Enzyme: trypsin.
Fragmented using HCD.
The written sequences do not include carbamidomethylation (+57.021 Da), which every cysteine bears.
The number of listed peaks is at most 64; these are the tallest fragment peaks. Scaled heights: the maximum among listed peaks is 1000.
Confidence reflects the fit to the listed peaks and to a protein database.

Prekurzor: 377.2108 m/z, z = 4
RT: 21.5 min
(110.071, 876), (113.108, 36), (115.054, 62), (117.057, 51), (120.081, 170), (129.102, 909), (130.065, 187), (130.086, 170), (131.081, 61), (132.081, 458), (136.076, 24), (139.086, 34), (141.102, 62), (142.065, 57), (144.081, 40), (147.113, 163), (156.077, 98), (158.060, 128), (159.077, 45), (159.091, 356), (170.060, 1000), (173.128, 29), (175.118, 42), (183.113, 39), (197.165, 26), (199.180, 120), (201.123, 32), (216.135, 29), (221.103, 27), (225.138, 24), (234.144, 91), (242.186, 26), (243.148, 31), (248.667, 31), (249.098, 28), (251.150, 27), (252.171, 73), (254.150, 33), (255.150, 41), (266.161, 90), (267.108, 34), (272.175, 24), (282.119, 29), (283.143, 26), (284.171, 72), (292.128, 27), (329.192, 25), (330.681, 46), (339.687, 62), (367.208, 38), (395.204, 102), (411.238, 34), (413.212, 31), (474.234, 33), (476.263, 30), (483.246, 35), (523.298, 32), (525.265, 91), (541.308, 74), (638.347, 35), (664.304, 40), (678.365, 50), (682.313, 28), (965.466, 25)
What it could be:
1. WLKLSAEHGSLHK	90%
Modifications: none
Calculated mass: 1504.8150 Da
Intensity explained: 46%
Backbone bonds with an ion: 5 of 12
Precursor neutral mass: 1504.814 Da
Peaks accounted for: y1 (147.113), y2 (284.171), y5 (541.308), y6 (678.365), y6++ (339.687), y9++ (483.246), y1-H2O (129.102), y1-NH3 (130.086), y2-H2O (266.161), y5-H2O (523.298), y6-H2O++ (330.681), y7-H2O++ (395.204), y9-H2O++ (474.234), b3-NH3 (411.238), a2 (272.175), internal-HGS (282.119), imm(H) (110.071), imm(W) (159.091)